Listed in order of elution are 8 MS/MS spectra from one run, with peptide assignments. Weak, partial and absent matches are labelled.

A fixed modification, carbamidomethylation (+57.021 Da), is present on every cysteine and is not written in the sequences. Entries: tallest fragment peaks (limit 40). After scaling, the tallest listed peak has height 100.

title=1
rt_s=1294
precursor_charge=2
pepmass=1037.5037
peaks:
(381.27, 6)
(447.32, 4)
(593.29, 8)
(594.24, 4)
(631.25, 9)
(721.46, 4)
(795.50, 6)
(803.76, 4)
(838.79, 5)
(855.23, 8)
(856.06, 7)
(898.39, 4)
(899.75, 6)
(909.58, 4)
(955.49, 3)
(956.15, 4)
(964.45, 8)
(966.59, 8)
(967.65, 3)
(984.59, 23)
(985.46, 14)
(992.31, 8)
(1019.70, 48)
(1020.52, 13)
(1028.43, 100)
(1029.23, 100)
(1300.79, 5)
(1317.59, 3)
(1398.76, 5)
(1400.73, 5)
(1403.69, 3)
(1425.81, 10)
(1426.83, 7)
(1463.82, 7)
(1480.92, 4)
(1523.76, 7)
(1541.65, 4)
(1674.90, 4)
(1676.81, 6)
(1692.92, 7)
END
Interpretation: QFKEDSGIMAGTSKPDYAK with an M+1 precursor 90%
Marked peaks: parent-H2O^2 at 1028.43, y14 at 1425.81, b5-NH3 at 631.25, y9 at 966.59, y5 at 593.29, b16 at 1692.92, b14-NH3 at 1463.82, y15-NH3 at 1523.76, y14 13C at 1426.83, y3 at 381.27, y17^2 at 899.75, y8 at 909.58, b14 at 1480.92, y6 at 721.46, y5 13C at 594.24, b16-H2O at 1674.90, y9 13C at 967.65

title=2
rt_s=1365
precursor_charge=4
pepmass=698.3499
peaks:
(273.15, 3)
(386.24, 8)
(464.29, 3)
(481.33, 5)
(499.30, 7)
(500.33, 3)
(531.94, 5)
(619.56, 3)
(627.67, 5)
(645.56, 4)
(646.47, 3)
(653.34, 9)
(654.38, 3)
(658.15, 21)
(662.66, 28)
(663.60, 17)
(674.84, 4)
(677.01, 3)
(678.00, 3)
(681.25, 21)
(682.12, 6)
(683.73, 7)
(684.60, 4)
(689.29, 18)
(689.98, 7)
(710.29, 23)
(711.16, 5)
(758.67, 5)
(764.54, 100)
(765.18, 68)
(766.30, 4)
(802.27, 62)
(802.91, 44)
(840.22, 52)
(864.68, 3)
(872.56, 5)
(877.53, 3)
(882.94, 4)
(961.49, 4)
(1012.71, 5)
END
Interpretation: GSQLIYSGQSHGHVFEPAKLPEHDR with an M+1 precursor 99%
Marked peaks: y20^3 at 764.54, y21^3 at 802.27, y22^3 at 840.22, y19^3 or y12-H2O^2 at 710.29, y18^3 at 681.25, y5 at 653.34, b4 at 386.24, b5 at 499.30, y9^2 at 531.94, b5-H2O at 481.33, y5 13C at 654.38, b5 13C at 500.33, b16^2 at 864.68, y7-NH3 at 877.53, b13^2 at 677.01

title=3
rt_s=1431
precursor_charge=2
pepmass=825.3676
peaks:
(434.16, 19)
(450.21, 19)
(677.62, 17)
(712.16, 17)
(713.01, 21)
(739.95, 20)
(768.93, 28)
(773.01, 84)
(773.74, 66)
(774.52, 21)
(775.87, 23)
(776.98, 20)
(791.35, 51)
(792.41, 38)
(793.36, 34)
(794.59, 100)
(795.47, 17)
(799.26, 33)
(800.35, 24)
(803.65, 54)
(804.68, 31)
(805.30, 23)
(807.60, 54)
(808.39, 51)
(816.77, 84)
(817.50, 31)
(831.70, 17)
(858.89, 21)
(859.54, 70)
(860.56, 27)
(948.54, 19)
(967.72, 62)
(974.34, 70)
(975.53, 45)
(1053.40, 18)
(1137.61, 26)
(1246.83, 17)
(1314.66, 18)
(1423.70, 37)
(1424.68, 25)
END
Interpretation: ILDGNYDPEAQGN(deam)DK 80%; anything else 20%
Marked peaks: parent-H2O^2 at 816.77, y9 at 974.34, y8 at 859.54, b7 at 791.35, y9 13C at 975.53, y13 at 1423.70, y14^2 at 768.93, y8 13C at 860.56, y10 at 1137.61, y13 13C at 1424.68, y4 at 434.16

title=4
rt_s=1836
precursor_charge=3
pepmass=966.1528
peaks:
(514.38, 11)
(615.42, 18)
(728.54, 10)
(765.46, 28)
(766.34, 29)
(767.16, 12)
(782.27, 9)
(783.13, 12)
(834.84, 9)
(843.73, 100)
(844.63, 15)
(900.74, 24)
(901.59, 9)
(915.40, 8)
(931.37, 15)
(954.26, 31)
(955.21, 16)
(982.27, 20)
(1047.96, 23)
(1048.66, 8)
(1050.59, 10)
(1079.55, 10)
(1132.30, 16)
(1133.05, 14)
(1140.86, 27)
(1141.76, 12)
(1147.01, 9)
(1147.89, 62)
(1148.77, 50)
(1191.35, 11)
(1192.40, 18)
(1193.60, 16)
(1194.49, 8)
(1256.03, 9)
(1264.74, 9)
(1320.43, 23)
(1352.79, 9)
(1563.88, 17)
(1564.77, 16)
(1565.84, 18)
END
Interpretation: QKEETWMYNPGPGITLGQHITPLER with an M+1 precursor 80%; QKEETWMYN(deam)PGPGITLGQHITPLER 20%
Deamidation and a 13C precursor both add about 1 Da.
Marked peaks for the leading candidate: y16^2 at 843.73, y14^2 at 766.34, y20^2 at 1140.86, y17^2 at 900.74, y23^2 at 1320.43, y19^2 at 1047.96, y18^2 at 982.27, y5 at 615.42, b9-H2O at 1192.40, b9-H2O 13C at 1193.60, y21^2 at 1191.35, y4 at 514.38, y9 at 1050.59, y6 at 728.54, y11 at 1264.74, y22^2 at 1256.03, b7-H2O at 915.40

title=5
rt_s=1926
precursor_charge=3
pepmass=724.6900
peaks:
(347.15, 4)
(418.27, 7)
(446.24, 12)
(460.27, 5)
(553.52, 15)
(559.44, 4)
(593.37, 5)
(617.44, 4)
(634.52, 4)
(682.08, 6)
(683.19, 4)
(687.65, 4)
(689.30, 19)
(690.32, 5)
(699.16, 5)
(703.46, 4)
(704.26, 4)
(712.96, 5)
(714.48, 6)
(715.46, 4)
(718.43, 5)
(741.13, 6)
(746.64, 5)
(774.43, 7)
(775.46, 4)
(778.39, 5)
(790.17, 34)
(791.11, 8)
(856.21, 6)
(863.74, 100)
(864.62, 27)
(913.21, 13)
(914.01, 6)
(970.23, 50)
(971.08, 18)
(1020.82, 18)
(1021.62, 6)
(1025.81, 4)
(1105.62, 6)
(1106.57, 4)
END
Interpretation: MTNVFSEEKPEVLDYIEK with an M+1 precursor 99%
Marked peaks: y14^2 at 863.74, y16^2 at 970.23, y13^2 at 790.17, y17^2 at 1020.82, y9^2 at 553.52, y15^2 at 913.21, b4 at 446.24, y11^2 at 682.08, y9 at 1105.62, y12^2 at 746.64, b5 at 593.37, y10^2 at 617.44, b3 at 347.15, y9 13C at 1106.57

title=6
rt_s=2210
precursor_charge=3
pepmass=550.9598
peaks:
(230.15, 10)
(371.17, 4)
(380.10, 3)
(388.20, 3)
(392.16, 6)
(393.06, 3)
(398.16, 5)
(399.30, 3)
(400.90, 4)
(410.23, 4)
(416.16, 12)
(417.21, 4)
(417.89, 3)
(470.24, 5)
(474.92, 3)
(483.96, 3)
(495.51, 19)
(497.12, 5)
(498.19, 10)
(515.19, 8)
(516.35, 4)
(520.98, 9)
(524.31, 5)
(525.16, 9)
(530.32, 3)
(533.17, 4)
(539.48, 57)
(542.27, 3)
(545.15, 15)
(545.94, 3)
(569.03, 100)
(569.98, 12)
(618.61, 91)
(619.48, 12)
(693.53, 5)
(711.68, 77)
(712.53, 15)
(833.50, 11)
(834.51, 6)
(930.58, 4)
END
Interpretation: NN(deam)WVFRPFETLVK 70%; N(deam)NWVFRPFETLVK 20%
Localization is not certain.
Marked peaks for the leading candidate: y9^2 at 569.03, y10^2 at 618.61, y11^2 at 711.68, y8^2 at 495.51, parent-H2O^3 at 545.15, b3 at 416.16, y7 at 833.50, b2 at 230.15, b4-NH3 at 498.19, b4 at 515.19, y7 13C at 834.51, b3-H2O at 398.16, b4 13C at 516.35, a3 at 388.20

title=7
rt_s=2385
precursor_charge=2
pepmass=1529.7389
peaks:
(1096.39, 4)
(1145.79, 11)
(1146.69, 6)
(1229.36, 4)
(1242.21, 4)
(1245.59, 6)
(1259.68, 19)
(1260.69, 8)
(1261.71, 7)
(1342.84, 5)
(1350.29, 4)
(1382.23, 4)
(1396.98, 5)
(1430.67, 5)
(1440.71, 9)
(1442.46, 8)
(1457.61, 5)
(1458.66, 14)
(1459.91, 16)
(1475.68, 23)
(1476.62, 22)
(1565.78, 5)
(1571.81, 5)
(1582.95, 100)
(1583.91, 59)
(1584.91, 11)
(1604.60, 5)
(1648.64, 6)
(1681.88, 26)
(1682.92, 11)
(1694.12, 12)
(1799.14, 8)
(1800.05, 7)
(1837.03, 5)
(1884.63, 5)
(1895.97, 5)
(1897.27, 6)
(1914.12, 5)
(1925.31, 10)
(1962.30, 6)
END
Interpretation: INALNMDCSDELVPLINPLGEENSIMR with an M+1 precursor 60%; anything else 40%
Marked peaks: y14 at 1582.95, y14 13C at 1583.91, y15 at 1681.88, b13 at 1475.68, b13 13C at 1476.62, y11 at 1259.68, b13-NH3 at 1458.66, y10 at 1145.79, y15 13C at 1682.92, b16 at 1799.14, y11 13C at 1260.69, b16 13C at 1800.05, b11-H2O at 1245.59, y10 13C at 1146.69, y14-NH3 at 1565.78, b17-NH3 at 1895.97, b13-H2O at 1457.61

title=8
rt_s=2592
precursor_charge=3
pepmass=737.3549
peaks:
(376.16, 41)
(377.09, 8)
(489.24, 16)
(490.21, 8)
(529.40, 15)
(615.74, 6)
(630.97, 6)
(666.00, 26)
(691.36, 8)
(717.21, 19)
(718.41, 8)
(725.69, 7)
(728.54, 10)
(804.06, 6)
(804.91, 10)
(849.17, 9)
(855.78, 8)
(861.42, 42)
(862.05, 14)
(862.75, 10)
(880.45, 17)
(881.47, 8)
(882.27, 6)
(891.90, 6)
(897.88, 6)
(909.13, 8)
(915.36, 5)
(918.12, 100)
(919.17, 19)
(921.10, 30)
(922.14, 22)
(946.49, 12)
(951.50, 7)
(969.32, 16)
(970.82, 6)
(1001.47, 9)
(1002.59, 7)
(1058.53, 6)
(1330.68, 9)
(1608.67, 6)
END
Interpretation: N(deam)GVLEEATWEEAYDLITQK 75%; anything else 25%
Marked peaks: b16^2 at 918.12, b15^2 at 861.42, y3 at 376.16, b12^2 at 666.00, y6 at 717.21, y7 at 880.45, y4 at 489.24, b14^2 at 804.91, y14^2 at 849.17, b9 at 1001.47, b12 at 1330.68, b16-H2O^2 at 909.13, y7 13C at 881.47, y3 13C at 377.09, b9 13C at 1002.59, y8 at 951.50, b14 at 1608.67

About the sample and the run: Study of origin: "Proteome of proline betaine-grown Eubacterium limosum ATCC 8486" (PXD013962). The analysed material came from Eubacterium limosum. The study asks which enzymes let the human gut acetogen Eubacterium limosum demethylate proline betaine to N-methyl proline. Cells grown on defined medium with proline betaine were profiled by proteomics, and the proteomes were compared with lactate-grown cells to find the proline betaine:tetrahydrofolate methyltransferase system. Protein cleavage by trypsin. Mass spectrometer: Orbitrap Fusion. Fragment m/z values are accurate only to about 0.5.